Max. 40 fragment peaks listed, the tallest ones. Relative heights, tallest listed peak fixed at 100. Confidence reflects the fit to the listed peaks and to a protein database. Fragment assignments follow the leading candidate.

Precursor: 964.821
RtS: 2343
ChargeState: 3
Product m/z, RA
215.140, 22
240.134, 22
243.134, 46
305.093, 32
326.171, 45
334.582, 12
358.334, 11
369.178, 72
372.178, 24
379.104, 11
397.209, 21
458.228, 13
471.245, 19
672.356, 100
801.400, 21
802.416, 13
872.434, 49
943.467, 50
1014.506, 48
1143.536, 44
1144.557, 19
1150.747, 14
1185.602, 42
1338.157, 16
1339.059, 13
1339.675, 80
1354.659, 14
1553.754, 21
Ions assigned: y6 = 672.356; y7 +E = 801.400; y8 +A = 872.434; y9 +A = 943.467; y10 +A = 1014.506; y11 +E = 1143.536; y13 +PV = 1339.675; b2 +LE = 243.134; b3 +E = 372.178; b4 +V = 471.245; b10 = 1185.602; b14 = 1553.754; b25²⁺ = 1338.157; y4-H2O = 458.228; a2 = 215.140; int PAA = 240.134; int EPV = 326.171; int PAAE = 369.178; int AEPV = 397.209
Hits:
1. LEEVVKEEQTPAAEPVEAAAEPVEEAK - 90%
Mods: none
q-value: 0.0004
Protein match: Uncharacterized protein (SMACR_01977, A0A8S8ZPR4)
Taxon: Sordaria macrospora
Stretches of unproven order: L1-E2, V5-T10, P11-E14, P15-V16, P22-E25, A26-K27

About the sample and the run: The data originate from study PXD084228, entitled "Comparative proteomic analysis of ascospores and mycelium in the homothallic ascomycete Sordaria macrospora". The biological source of the sample is Sordaria macrospora. Conditions of this sample: genotype: wild type; medium: SWG medium. For digestion, trypsin was used. Instrument: Q Exactive HF (fragmentation by HCD).